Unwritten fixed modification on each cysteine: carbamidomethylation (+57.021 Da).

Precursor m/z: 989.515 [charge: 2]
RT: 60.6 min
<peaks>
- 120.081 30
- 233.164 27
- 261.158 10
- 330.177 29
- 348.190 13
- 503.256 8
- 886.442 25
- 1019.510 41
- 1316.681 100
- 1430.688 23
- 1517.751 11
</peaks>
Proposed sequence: LFSLSNPSLSTTNLSGPSR
Estimated probability: 0.90
Other candidates: -
Modifications: none
Calculated mass: 1977.0167 Da
Matched intensity: 85%
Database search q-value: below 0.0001
Protein match: CREB-regulated transcription coactivator 3 (CRTC3, Q6UUV7)
Location: 366-384
Organism: Homo sapiens
Identified fragments:
<peaks>
- 120.081 30 (immonium F)
- 233.164 27 (a2)
- 261.158 10 (b2)
- 330.177 29 (b3-H2O)
- 348.190 13 (b3)
- 503.256 8 (y5)
- 886.442 25 (n/a)
- 1019.510 41 (y10)
- 1316.681 100 (y13)
- 1430.688 23 (n/a)
- 1517.751 11 (y15)
</peaks>

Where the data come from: The material is from Homo sapiens. The sample: strain: HepG2; material: cells; genotype: FLAG-tagged Fam20C overexpression; extract: anti-FLAG immunoprecipitation, in-gel digest. Peptides were produced with trypsin as the protease. The mass spectrometer used was Q Exactive, with HCD as the fragmentation method.